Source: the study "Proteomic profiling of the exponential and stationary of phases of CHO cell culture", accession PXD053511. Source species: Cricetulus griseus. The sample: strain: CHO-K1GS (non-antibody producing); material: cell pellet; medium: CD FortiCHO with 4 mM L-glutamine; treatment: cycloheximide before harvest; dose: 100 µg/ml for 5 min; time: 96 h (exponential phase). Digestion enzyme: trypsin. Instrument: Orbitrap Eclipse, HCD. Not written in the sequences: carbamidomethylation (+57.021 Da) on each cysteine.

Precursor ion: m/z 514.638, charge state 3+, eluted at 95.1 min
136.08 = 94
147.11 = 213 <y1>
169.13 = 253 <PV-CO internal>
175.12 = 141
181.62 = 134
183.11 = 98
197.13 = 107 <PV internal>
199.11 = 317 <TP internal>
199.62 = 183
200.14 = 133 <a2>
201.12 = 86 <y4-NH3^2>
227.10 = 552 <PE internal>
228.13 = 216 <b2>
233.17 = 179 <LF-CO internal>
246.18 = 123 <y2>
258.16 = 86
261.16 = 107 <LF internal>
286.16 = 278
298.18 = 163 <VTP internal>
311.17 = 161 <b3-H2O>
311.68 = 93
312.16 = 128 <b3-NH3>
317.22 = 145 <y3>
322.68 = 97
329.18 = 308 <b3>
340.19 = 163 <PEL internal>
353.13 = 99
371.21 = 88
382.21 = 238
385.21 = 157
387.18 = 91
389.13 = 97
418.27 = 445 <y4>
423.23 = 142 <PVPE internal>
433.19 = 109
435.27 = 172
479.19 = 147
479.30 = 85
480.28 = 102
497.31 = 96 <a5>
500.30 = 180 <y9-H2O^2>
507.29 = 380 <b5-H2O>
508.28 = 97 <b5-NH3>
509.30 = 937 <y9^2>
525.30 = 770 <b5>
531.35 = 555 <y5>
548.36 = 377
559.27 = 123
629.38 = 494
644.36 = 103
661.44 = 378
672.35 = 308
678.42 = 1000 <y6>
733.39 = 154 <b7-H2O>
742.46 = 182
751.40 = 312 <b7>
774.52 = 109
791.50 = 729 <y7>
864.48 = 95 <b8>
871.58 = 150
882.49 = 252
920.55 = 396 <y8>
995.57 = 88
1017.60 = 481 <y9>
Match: QVTPVPELFLTAVK (confidence 0.99)
Mods: none
Calculated mass: 1540.8865 Da
Explained intensity: 66%
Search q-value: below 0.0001
Precursor neutral mass: 1540.892 Da